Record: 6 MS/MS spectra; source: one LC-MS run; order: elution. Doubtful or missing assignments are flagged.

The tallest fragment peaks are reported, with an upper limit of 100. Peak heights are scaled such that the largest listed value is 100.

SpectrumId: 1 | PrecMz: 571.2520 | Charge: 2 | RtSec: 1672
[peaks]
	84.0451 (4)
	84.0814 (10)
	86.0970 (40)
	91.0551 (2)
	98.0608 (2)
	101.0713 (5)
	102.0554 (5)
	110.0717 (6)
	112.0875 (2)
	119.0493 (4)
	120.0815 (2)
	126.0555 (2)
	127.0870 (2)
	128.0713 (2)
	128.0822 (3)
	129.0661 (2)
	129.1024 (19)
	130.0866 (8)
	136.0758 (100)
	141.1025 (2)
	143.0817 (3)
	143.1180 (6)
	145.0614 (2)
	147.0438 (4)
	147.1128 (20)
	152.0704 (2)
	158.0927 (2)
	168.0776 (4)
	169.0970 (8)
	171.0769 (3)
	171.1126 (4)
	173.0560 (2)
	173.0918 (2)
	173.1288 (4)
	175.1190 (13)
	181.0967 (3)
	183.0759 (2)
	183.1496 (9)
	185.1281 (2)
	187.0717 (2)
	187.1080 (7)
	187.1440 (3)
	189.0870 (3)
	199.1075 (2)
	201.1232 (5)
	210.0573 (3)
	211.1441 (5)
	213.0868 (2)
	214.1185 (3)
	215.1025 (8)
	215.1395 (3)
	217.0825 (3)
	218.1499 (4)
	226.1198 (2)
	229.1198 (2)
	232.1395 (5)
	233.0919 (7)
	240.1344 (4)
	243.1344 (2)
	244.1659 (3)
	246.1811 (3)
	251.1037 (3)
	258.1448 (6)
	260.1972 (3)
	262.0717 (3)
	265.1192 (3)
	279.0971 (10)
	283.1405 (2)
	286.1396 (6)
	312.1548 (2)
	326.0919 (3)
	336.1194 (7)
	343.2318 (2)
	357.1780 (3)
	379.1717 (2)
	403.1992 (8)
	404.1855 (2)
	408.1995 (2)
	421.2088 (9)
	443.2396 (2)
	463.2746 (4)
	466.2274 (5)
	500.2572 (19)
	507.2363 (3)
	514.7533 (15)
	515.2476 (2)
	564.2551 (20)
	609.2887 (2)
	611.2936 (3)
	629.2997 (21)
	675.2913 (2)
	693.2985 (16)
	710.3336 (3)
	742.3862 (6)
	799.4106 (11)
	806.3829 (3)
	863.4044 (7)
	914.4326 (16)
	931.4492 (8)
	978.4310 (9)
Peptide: YN[Deamidated]GLEGQM[Oxidation]GR, high
Mods: deamidation on N2 and oxidation on M8
Monoisotopic mass: 1140.4870 Da
Error: +2.2 ppm
From protein: Endoplasmic reticulum transmembrane protein (4D656, G5EBI0)
Ions assigned: E-H2O immonium = 84.0451 | L/I immonium = 86.0970 | Q immonium = 101.0713 | E immonium = 102.0554 | R-NH3 immonium = 112.0875 | Y immonium = 136.0758 | y1-NH3 = 158.0927 | y1 = 175.1190 | y2 = 232.1395 | a2 = 251.1037 | b2-NH3 = 262.0717 | b2 = 279.0971 | int(N[Deamidated]GL) = 286.1396 | b3 = 336.1194 | int(GLEG) = 357.1780 | y3 = 379.1717 | y4-CH4SO = 443.2396 | y5-CH4SO = 500.2572 | y4 = 507.2363 | y5 = 564.2551 | y6-CH4SO = 629.2997 | y6-H2O = 675.2913 | y6 = 693.2985 | y7-CH4SO = 742.3862 | y8-CH4SO = 799.4106 | y7 = 806.3829 | y8 = 863.4044 | y9-CH4SO = 914.4326 | y9 = 978.4310

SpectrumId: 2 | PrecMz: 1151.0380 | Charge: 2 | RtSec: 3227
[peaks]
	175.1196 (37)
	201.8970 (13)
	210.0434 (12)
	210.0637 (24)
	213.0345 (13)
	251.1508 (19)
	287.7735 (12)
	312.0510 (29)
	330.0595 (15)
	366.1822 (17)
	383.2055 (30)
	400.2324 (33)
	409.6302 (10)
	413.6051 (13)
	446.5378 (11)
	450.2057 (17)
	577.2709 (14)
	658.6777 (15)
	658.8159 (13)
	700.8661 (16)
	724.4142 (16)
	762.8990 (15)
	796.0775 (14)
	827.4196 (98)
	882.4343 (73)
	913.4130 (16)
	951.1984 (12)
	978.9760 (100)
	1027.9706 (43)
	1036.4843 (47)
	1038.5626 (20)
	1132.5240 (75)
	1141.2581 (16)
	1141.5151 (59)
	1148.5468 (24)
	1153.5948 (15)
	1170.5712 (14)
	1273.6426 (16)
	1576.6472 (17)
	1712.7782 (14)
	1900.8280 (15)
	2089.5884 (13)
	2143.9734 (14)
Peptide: MPDSTDEQSRDTVNPVQPQR picked at isotope +1, fairly high
Mods: none
Monoisotopic mass: 2299.0499 Da
From protein: Ras-related protein Rab-10 (rab-10, Q94148)
Ions assigned: y1 = 175.1196 | y3-NH3 = 383.2055 | y3 = 400.2324 | y6 = 724.4142 | y13^2+ = 762.8990 | y14^2+ = 827.4196 | y17^2+ = 978.9760 | y18-NH3^2+ = 1027.9706 | y18^2+ = 1036.4843 | y9 = 1038.5626 | p-H2O^2+ = 1141.5151 | y10 = 1153.5948 | b14 = 1576.6472 | b17 = 1900.8280

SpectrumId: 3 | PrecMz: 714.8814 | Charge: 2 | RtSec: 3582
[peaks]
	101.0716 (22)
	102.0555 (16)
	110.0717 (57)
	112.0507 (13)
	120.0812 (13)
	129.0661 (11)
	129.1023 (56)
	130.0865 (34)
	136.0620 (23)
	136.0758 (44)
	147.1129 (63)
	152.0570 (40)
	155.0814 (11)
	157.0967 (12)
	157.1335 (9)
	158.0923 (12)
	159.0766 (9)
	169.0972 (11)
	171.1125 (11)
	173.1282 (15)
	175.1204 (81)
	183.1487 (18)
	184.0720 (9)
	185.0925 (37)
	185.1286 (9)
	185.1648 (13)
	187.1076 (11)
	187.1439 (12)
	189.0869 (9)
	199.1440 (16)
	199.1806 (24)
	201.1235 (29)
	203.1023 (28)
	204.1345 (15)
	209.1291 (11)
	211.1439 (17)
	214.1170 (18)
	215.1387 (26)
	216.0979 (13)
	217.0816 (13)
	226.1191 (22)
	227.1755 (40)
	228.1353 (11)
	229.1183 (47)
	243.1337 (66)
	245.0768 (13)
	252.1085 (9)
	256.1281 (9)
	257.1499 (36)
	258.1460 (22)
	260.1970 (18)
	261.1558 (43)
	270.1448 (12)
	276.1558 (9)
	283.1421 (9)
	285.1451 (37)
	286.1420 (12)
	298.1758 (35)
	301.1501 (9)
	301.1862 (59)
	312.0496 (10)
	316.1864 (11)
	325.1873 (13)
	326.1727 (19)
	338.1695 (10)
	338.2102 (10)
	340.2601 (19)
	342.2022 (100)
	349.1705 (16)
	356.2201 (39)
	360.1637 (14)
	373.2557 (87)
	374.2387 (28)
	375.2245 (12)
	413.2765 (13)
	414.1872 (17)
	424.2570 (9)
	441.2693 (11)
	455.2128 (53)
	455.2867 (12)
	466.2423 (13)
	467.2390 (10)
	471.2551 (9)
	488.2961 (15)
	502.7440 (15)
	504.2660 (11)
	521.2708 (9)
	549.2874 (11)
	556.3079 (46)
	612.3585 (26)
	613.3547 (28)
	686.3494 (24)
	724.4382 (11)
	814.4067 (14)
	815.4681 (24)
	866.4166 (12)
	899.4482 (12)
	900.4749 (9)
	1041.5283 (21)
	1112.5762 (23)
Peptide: TTLAGANIHSISDK picked at isotope +1, high
Mods: none
Monoisotopic mass: 1426.7416 Da
From protein: COP9 signalosome complex subunit 1 (csn-1, Q9GS00)
Ions assigned: H immonium = 110.0717 | y1-H2O = 129.1023 | y1-NH3 = 130.0865 | y1 = 147.1129 | b2-H2O = 185.0925 | b2 = 203.1023 | b3-H2O = 298.1758 | b3 = 316.1864 | y3 = 349.1705 | y10^2+ = 521.2708 | y5 = 549.2874 | y6 = 686.3494 | y10 = 1041.5283 | y11 = 1112.5762

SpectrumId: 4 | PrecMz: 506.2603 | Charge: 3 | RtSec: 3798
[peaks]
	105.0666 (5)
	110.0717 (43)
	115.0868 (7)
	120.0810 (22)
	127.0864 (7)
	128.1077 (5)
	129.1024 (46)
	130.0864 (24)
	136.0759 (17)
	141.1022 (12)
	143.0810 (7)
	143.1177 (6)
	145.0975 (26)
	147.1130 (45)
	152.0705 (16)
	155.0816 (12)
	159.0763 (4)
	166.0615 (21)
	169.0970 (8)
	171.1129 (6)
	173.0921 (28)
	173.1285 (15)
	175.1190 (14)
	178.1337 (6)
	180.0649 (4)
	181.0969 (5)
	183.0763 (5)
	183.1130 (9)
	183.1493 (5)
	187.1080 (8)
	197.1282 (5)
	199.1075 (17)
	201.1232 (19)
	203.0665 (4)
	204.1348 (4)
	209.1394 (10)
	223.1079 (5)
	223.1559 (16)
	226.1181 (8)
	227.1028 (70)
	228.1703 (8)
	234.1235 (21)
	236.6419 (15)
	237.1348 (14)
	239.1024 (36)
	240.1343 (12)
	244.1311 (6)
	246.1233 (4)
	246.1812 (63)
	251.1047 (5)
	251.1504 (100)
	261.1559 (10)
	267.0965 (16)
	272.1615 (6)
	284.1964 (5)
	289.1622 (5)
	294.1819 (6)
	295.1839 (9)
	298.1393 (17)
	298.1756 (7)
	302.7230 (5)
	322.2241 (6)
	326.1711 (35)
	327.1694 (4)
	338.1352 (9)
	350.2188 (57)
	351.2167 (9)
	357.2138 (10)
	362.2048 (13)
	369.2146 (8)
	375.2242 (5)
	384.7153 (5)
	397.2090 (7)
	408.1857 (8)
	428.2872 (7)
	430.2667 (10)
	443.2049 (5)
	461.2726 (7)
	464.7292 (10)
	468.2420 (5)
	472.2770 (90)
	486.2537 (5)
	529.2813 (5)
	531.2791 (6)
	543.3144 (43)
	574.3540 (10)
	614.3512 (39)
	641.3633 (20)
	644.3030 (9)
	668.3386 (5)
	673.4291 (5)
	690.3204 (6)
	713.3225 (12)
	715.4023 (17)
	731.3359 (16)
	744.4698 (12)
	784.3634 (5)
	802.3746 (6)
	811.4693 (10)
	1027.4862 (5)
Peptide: no reliable match

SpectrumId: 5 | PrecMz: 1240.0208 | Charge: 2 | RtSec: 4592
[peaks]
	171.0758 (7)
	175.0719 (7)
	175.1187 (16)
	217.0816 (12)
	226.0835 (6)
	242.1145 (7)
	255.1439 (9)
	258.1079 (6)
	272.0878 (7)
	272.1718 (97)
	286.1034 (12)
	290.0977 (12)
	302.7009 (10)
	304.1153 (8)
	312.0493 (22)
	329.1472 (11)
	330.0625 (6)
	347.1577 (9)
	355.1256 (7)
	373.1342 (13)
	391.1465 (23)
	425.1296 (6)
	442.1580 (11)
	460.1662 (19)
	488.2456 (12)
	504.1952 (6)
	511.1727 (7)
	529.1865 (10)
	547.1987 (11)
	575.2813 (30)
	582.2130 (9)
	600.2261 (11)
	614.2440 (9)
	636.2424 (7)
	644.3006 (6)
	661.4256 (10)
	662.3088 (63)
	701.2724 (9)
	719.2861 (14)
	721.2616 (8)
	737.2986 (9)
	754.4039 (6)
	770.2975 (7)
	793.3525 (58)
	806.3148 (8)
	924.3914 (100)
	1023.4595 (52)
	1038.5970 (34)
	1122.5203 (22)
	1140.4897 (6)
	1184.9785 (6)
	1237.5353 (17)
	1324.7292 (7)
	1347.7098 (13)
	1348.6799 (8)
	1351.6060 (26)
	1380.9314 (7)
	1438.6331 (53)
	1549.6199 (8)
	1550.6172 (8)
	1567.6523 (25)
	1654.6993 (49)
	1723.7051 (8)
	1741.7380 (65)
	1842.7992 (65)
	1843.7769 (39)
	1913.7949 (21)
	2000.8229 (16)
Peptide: SSDTSSATSSESNDVVMMSSSEPR picked at isotope +1, high
Mods: none
Monoisotopic mass: 2477.0170 Da
From protein: Peroxisome biogenesis protein 3-2-like (CELE_F32B4.2, O62204)
Ions assigned: b2 = 175.0719 | y1 = 175.1187 | int(DT) = 217.0816 | y2-NH3 = 255.1439 | b3-H2O = 272.0878 | y2 = 272.1718 | int(SDT-H2O) = 286.1034 | b3 = 290.0977 | int(SDT) = 304.1153 | int(NDV) = 329.1472 | int(TSSA) = 347.1577 | b4-H2O = 373.1342 | b4 = 391.1465 | b5-H2O = 460.1662 | y4 = 488.2456 | b6-H2O = 547.1987 | y5 = 575.2813 | b7 = 636.2424 | y6-H2O = 644.3006 | y6 = 662.3088 | b8-H2O = 719.2861 | b8 = 737.2986 | y7 = 793.3525 | b9-H2O = 806.3148 | y8 = 924.3914 | y9 = 1023.4595 | y10 = 1122.5203 | y11 = 1237.5353 | y12 = 1351.6060 | y13 = 1438.6331 | y14-NH3 = 1550.6172 | y14 = 1567.6523 | y15 = 1654.6993 | y16-H2O = 1723.7051 | y16 = 1741.7380 | y17 = 1842.7992 | y18 = 1913.7949 | y19 = 2000.8229

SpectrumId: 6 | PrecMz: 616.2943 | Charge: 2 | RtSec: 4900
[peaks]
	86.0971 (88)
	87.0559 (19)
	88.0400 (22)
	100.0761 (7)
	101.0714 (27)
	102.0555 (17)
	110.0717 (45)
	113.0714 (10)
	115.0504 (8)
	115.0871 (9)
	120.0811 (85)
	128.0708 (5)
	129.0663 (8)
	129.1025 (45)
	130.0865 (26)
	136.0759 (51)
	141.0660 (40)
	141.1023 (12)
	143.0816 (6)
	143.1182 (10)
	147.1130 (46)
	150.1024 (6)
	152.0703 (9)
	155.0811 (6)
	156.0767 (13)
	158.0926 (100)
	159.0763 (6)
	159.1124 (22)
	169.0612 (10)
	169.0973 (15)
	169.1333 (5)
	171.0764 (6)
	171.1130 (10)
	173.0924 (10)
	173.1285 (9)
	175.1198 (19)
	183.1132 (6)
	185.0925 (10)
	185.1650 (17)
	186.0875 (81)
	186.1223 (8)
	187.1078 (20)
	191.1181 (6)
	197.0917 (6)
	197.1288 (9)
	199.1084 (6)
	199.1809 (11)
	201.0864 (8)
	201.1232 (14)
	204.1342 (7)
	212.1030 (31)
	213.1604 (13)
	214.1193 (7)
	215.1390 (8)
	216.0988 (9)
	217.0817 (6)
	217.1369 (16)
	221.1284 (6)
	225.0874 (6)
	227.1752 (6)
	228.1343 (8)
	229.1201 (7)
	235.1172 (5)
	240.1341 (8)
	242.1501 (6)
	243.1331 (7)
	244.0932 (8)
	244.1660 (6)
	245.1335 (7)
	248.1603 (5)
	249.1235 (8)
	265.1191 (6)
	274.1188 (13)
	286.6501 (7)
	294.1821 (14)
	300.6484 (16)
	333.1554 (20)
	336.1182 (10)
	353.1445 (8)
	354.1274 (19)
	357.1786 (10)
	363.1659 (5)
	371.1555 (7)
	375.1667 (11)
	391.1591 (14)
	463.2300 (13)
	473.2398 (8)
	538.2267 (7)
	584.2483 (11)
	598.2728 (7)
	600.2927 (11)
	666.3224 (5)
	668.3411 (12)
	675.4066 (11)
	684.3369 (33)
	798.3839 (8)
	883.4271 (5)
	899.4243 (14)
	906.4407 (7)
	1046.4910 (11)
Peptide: NAFTNP[Oxidation]NYFK, low
Ions assigned: a1 = 87.0559 | F immonium = 120.0811 | y1-H2O = 129.1025 | y1-NH3 = 130.0865 | Y immonium = 136.0759 | y1 = 147.1130 | a2 = 158.0926 | b2-NH3 = 169.0612 | b2 = 186.0875 | y2 = 294.1821 | b3 = 333.1554 | int(FTN) = 363.1659 | int(P[Oxidation]NY) = 391.1591 | int(P[Oxidation]NYF) = 538.2267 | y5 = 684.3369 | y6 = 798.3839 | y7 = 899.4243 | y8 = 1046.4910

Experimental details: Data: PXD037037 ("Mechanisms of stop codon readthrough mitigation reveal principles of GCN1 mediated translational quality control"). Species in the dataset: Caenorhabditis elegans and Homo sapiens. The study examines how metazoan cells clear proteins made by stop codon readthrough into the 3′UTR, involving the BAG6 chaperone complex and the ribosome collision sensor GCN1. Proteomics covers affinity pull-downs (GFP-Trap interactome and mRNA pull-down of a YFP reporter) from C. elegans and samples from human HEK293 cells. Enzymatic digestion was performed using trypsin. Instrument: Q Exactive HF, HCD.